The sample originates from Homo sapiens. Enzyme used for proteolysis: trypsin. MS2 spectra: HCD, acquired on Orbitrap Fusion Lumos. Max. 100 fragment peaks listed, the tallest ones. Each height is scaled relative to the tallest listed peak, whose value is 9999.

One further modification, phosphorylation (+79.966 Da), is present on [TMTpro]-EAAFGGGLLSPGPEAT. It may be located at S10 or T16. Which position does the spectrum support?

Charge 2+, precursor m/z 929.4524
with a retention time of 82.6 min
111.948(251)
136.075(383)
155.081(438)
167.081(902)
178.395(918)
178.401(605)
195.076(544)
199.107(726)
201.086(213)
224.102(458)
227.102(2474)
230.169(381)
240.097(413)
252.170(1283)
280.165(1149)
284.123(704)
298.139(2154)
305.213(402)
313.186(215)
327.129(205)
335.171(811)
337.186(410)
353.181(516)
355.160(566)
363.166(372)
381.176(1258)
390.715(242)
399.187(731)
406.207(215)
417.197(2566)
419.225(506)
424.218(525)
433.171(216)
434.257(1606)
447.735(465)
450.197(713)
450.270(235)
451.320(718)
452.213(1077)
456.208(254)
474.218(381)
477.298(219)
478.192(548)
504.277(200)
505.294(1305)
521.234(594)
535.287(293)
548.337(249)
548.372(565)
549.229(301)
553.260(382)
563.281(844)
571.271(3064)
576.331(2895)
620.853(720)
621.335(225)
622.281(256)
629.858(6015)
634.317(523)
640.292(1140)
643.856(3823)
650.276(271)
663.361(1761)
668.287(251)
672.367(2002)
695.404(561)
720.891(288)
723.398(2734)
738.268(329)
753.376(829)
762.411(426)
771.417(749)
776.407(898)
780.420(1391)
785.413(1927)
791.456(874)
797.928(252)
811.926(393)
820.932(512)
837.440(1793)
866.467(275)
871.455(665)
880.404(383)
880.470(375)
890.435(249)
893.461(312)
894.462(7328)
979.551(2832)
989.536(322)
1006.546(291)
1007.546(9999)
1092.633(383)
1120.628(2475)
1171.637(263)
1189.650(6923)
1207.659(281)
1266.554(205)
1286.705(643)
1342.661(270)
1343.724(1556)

Result: site S10, [TMTpro]-EAAFGGGLLS[Phospho]PGPEAT. S10 fits y4 at 417.197, y5 at 474.218 and y6 at 571.271; the alternative, T16, fails to.

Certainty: 99%
Explained peaks: internal-PG (155.08), internal-PE-CO (199.11), internal-EA (201.09), internal-PE (227.10), internal-GPE (284.12), internal-PEA (298.14), cleaved tag (305.21), internal-GPEA (355.16), internal-PGPE (381.18), y4-H2O (399.19), y4 (417.20), b1 (434.26), internal-PGPEA (452.21), y5-H2O (456.21), y5 (474.22), a2 (477.30), b2 (505.29), a3 (548.34), y6-H2O (553.26), y6 (571.27), b3 (576.33), y7-H3PO4 (640.29), a4 (695.40), b4 (723.40), y7 (738.27), y8-H3PO4 (753.38), b5-H2O (762.41), b5 (780.42), b6 (837.44), y9-H3PO4 (866.47), b7 (894.46), a8 (979.55), b8-H2O (989.54), b8 (1007.55), a9 (1092.63), b9 (1120.63), b10-H3PO4 (1189.65), b11-H3PO4 (1286.71), b12-H3PO4 (1343.72)